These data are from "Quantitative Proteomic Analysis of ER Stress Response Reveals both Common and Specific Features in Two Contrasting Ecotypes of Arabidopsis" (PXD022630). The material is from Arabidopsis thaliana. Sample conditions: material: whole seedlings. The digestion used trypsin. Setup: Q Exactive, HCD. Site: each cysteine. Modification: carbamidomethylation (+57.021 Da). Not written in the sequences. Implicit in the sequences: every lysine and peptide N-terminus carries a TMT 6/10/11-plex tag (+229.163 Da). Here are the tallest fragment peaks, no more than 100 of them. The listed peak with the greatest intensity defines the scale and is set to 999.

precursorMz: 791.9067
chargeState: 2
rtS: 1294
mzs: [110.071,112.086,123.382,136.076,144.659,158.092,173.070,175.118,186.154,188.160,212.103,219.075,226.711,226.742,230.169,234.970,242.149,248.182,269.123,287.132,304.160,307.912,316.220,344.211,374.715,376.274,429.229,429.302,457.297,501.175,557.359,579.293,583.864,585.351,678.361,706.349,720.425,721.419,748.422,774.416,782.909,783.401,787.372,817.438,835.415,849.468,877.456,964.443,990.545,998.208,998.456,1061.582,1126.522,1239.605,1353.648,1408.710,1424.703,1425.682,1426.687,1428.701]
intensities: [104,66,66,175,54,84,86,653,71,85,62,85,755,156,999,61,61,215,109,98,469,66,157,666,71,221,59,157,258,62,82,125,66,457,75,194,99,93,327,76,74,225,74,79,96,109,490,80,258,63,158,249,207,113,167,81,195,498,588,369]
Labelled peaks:
y1: 175.12
y2: 304.16
y5: 706.35
y6: 835.42
y7: 998.46
y8: 1126.52
y9: 1239.61
b1: 344.21
b2: 457.30
b3: 585.35
b4: 748.42
b5: 877.46
b6: 990.55
b7: 1061.58
b9: 1408.71
y1-NH3: 158.09
y2-NH3: 287.13
a1: 316.22
a2: 429.30
a3: 557.36
a4: 720.43
a5: 849.47
parent-H2O++: 782.91
parent-NH3++: 783.40
IQ internal: 242.15
R-NH3 immonium: 112.09
Y immonium: 136.08
cleaved tag: 230.17
a4 isotope: 721.42
Leading candidate: NIQYELAW[+31.9898]ER (90%)
Molecular formula: C68[13C]4H108N17[15N]O22 | Monoisotopic mass: 1581.7990 Da | Error: -0.1 ppm | Matched intensity: 60% | Neutral mass: 1581.799 Da | Order not fixed by the main ion series: none